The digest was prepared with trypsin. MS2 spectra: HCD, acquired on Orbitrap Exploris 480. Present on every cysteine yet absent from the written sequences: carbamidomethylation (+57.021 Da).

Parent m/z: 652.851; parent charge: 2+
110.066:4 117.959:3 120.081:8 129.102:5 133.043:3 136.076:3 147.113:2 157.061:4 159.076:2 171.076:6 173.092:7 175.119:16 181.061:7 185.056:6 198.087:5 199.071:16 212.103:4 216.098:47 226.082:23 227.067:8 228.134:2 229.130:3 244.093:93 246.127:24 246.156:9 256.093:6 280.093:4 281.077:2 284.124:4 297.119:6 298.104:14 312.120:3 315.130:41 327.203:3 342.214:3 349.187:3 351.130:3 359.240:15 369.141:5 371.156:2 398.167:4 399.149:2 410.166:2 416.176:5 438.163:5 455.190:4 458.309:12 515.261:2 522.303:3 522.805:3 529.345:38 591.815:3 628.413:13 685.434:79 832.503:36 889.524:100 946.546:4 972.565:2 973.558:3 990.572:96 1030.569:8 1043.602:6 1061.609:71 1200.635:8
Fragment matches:
175.119  y1
246.156  y2
359.240  y3
458.309  y4
529.345  y5
628.413  y6
685.434  y7
832.503  y8
889.524  y9
990.572  y10
1061.609  y11
244.093  b2
315.130  b3
416.176  b4
229.130  y2-NH3
342.214  y3-NH3
972.565  y10-H2O
1043.602  y11-H2O
522.303  y11-H2O^2
226.082  b2-H2O
227.067  b2-NH3
297.119  b3-H2O
298.104  b3-NH3
398.167  b4-H2O
399.149  b4-NH3
455.190  b5-H2O
216.098  a2
159.076  internal TG
173.092  internal AT
228.134  internal GVA
327.203  internal GVAV
120.081  immonium F
522.805  y11-H2O^2 M+1
Rank 1: NEATGFGVAVIAR (99%)
Molecular formula: C57H93N17O18 | Monoisotopic mass: 1303.6884 Da | Intensity explained: 83% | Bonds covered: 11 of 12 | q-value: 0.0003 | Precursor neutral mass: 1303.687 Da | Order not shown by the fragments: N1-E2